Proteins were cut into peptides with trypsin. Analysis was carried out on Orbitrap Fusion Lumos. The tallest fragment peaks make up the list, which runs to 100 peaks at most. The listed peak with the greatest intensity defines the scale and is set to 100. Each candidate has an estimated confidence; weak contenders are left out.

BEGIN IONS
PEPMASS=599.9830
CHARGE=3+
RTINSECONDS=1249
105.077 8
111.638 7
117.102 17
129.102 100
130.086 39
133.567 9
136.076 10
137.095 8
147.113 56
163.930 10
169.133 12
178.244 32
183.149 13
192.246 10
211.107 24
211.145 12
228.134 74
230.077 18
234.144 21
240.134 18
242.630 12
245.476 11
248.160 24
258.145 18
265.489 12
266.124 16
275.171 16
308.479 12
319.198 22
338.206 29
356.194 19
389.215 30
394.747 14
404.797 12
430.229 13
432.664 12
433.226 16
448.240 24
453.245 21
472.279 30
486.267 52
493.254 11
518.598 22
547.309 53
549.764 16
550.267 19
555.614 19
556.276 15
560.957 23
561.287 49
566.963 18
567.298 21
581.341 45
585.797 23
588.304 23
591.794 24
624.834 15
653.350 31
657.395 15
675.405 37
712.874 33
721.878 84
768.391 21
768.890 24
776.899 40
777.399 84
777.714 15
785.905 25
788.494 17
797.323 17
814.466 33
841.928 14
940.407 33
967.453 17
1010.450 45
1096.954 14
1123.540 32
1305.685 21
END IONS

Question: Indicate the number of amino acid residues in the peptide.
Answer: 16 residues.

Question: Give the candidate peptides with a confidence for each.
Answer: VQQHGTTEEIKVEATK
Confidence: 0.99

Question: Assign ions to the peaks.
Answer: {"129.102": "y1-H2O", "130.086": "y1-NH3", "147.113": "y1", "211.107": "b2-NH3", "228.134": "b2", "248.160": "y2", "266.124": "QH internal", "319.198": "y3", "338.206": "y6++", "356.194": "b3", "394.747": "y7++", "430.229": "y4-H2O", "448.240": "y4", "493.254": "b4", "547.309": "y5", "550.267": "b5", "566.963": "y15+++", "567.298": "y15+++ iso1", "624.834": "y11++", "653.350": "y12++", "657.395": "y6-H2O", "675.405": "y6", "712.874": "y13-H2O++", "721.878": "y13++", "776.899": "y14-H2O++", "777.399": "y14-NH3++", "785.905": "y14++", "788.494": "y7", "1010.450": "b9", "1123.540": "b10", "1305.685": "y12"}